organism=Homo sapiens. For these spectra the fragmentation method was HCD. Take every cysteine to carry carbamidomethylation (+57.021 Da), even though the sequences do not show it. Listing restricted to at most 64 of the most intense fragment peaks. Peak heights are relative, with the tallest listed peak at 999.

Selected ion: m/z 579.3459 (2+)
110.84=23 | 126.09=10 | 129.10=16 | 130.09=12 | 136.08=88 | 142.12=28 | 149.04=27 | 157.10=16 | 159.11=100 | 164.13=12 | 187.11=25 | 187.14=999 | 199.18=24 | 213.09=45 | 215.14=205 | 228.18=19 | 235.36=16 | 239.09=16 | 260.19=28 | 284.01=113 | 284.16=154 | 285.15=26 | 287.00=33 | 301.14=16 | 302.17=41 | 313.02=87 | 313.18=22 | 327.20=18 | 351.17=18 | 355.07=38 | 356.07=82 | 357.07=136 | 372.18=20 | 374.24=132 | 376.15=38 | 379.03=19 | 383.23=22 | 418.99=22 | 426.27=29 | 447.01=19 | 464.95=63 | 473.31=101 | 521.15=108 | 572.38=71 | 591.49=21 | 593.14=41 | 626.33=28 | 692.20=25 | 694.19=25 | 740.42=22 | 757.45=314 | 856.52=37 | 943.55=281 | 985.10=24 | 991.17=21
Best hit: TISVGQVVNIK
Assignment confidence: 99%
Molecular formula: C51H92N14O16
Monoisotopic mass: 1156.6816 Da
Error: -3.7 ppm
Source protein: Acyl-coenzyme A thioesterase 11 (ACOT11, Q8WXI4)
Location: 102-112
Order not shown by the fragments: T1-I2, G5-Q6, I10-K11
Fragment annotation: [(187.14, "a2+"), (757.45, "y7+"), (943.55, "y9+"), (215.14, "b2+"), (284.16, "b3-H2O+"), (374.24, "y3+"), (473.31, "y4+"), (159.11, "int(SV-CO)"), (572.38, "y5+"), (302.17, "b3+"), (856.52, "y8+"), (426.27, "int(VVNI)"), (260.19, "y2+"), (285.15, "int(VGQ)"), (187.11, "int(SV)"), (383.23, "b4-H2O+"), (740.42, "y7-NH3+"), (313.18, "int(VVN)"), (327.20, "int(QVV)"), (129.10, "y1-H2O+"), (157.10, "int(VG)"), (130.09, "y1-NH3+")]